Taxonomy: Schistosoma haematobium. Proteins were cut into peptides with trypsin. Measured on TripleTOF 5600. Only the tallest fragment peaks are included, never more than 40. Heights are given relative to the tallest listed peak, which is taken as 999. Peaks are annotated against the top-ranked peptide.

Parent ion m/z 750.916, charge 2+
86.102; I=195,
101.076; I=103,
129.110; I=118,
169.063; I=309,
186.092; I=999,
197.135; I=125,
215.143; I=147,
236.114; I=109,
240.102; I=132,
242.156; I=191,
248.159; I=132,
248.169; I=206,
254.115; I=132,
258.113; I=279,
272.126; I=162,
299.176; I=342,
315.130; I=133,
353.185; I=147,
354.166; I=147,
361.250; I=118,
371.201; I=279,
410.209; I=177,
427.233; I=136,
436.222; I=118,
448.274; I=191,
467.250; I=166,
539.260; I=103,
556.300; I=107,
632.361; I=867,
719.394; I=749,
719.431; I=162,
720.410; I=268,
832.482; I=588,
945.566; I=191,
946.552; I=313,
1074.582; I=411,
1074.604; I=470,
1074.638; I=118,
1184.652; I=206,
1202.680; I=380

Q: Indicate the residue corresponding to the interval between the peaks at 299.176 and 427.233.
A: The residue mass of glutamine (Q) is 128.059, which matches the gap of 128.057.

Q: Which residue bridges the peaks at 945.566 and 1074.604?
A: Measured gap 129.038 versus residue mass 129.043: a match to glutamate (E).

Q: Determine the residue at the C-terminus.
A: It is lysine (K).

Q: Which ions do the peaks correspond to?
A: 248.159 [y2+]; 361.250 [y3+]; 448.274 [y4+]; 632.361 [y6+]; 719.394 [y7+]; 832.482 [y8+]; 945.566 [y9+]; 1074.604 [y10+]; 1202.680 [y11+]; 299.176 [b3+]; 427.233 [b4+]; 1184.652 [y11-H2O+]; 169.063 [b2-NH3+]; 410.209 [b4-NH3+]; 254.115 [internal SPS-H2O]; 272.126 [internal SPS]

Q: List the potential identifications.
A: GQIQELLSPSSLTK
Posterior probability: 0.99

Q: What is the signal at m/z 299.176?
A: The ion observed at m/z 299.176 is b3+. It represents the first 3 residues (GQI), charge 1+.

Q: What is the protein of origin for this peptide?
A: Leukocyte elastase inhibitor, variant 2 (SERPINB1, A0A922IL95), residues 146 to 159; the same sequence is also encoded elsewhere (other genes: 2).

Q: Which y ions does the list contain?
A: y2, y3, y4, y6, y7, y8, y9, y10 and y11.